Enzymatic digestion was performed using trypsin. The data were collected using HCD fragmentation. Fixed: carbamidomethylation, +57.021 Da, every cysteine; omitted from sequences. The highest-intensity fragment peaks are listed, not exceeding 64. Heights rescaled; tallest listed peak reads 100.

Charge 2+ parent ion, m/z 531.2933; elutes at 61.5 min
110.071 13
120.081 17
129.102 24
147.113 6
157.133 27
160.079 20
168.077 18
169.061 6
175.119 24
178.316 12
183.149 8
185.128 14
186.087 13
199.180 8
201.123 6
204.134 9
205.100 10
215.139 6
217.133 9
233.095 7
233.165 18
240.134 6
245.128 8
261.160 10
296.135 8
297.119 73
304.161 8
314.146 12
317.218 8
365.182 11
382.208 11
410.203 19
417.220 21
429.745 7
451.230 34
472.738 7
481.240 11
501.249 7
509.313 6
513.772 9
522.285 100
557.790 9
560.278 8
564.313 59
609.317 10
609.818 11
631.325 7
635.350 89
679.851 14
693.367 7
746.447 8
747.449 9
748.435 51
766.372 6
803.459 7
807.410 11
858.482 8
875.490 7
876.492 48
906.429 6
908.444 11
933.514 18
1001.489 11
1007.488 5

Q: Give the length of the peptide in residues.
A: Number of residues: 9.

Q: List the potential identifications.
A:
#1 QGQLALFER [99%]

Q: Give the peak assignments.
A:
y1: 175.119
y2: 304.161
y3: 451.230
y4: 564.313
y5: 635.350
y6: 748.435
y7: 876.492
y8: 933.514
b2: 186.087
b3: 314.146
y7-H2O: 858.482
y7-H2O(2+): 429.745
b2-H2O: 168.077
b2-NH3: 169.061
b3-H2O: 296.135
b3-NH3: 297.119
b4-NH3: 410.203
b5-NH3: 481.240
precursor-H2O(2+): 522.285
internal LA-CO: 157.133
internal LA: 185.128
internal LF-CO: 233.165
internal LF: 261.160
imm F: 120.081